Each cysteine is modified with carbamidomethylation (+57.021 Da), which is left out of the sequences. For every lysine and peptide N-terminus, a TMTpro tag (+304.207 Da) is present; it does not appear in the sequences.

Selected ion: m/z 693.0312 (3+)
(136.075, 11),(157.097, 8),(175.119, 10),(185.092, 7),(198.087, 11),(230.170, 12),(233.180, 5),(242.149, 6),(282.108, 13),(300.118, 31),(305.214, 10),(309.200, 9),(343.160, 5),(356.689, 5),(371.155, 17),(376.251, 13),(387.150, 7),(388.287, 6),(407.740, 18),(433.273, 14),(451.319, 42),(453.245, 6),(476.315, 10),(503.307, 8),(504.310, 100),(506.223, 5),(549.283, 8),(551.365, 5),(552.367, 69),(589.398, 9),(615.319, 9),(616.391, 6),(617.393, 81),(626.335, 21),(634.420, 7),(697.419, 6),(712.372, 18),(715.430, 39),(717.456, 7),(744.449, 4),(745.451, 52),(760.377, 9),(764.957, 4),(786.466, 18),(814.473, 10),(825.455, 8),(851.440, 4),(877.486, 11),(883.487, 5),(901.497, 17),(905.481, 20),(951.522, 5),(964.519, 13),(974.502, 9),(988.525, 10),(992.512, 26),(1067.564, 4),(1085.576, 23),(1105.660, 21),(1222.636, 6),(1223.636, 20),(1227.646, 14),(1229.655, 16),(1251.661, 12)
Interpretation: AGALQCSPSDAYTK
Certainty: 0.99
Modifications: only the fixed ones; Formula: C77[13C]14H147N19[15N]4O29S; Calculated mass: 2076.0807 Da; Explained intensity: 70%; Bond coverage: 13 of 13; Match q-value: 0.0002; Protein match: Talin-1 (TLN1, Q9Y490); Position in protein: 1934-1947; Species: Homo sapiens; Residues the ladder does not order: none
Peak identities:
ion	m/z
b(3)	504.310
b(4)	617.393
y(2)	552.367
b(5)	745.451
y(1)	451.319
y(3)	715.430
internal PSD	300.118
b(7)	992.512
y(7)	1085.576
b(6)	905.481
y(4)	786.466
y(5)	901.497
internal PSDA	371.155
b(2)	433.273
b(1)	376.251
internal PSD-H2O	282.108
a(7)	964.519
a(6)	877.486
Y immonium	136.075
a(3)	476.315
y(6)	988.525
whole tag	305.214
b(7)-H2O	974.502
a(4)	589.398
internal SP-CO	157.097
internal SP	185.092
a(5)	717.456
internal SPSD	387.150
internal LQ	242.149
y(3)-H2O	697.419
y(5)-H2O	883.487
y(7)-H2O	1067.564

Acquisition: The specimen is from Homo sapiens. Recorded for this sample: strain: SK-N-BE(2)C; material: cells; medium: DMEM with 10% fetal bovine serum; mixed conditions: Regorafenib vs DMSO vehicle, DHODH shRNA knockdown vs LacZ control; fraction: fraction 7. Digestion of the proteins employed trypsin. Fragment spectra were generated by HCD and measured on Orbitrap Fusion Lumos.